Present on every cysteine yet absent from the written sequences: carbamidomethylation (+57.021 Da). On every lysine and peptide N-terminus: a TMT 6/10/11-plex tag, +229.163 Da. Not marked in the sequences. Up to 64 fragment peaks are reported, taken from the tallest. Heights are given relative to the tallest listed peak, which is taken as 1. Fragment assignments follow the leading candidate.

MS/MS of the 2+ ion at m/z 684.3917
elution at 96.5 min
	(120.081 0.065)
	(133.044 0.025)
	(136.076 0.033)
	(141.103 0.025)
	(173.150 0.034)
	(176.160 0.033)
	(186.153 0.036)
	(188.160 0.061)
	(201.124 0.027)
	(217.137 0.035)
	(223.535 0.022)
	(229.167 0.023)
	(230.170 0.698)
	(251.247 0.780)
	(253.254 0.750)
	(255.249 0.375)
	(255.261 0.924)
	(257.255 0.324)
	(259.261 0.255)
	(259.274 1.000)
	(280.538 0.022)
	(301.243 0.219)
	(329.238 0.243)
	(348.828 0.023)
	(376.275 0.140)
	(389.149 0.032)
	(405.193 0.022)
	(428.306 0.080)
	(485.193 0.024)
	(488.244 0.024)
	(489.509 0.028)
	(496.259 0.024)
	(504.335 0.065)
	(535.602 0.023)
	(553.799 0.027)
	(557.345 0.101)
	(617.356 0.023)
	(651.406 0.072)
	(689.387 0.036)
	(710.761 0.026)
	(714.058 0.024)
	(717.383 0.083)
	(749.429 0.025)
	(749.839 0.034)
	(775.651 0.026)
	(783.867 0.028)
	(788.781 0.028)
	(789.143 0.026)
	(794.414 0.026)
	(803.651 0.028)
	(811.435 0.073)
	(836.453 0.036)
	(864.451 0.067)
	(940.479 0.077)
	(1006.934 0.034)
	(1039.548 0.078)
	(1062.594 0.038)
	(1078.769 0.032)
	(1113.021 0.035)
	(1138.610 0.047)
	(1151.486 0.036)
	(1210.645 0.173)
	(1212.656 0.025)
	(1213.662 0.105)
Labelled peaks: 120.081 = F immonium, 133.044 = C(cam) immonium, 230.170 = tag ion, 301.243 = a1, 329.238 = b1, 376.275 = y1, 428.306 = b2, 504.335 = y2, 557.345 = b3, 651.406 = y3, 689.387 = a4, 717.383 = b4, 794.414 = y4-NH3, 811.435 = y4, 836.453 = a5, 864.451 = b5, 940.479 = y5, 1039.548 = y6
Proposed sequence: VVECFQK
Posterior probability: 99%
Alternative assignments: -
Mods: only the fixed ones; Molecular formula: C56[13C]8H104N12[15N]2O16S; Monoisotopic mass: 1366.7685 Da; Mass error: +0.3 ppm; Matched intensity: 27%; Bonds covered: 6 of 6; From protein: non-specific serine/threonine protein kinase (MGAL_10B001081, A0A8B6HD03); Taxon: Mytilus galloprovincialis

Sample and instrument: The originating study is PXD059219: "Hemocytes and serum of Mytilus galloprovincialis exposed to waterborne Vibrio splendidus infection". Organism of origin: Mytilus galloprovincialis. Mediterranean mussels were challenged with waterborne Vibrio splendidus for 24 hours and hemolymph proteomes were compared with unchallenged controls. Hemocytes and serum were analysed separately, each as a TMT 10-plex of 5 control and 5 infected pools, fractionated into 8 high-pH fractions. Experimental condition: run type: fraction series; material: hemocytes; tmt mix: 5 control and 5 Vibrio splendidus infected pools; fraction: high pH fraction 6. The proteins underwent trypsin digestion. Acquisition was done on LTQ Orbitrap Elite.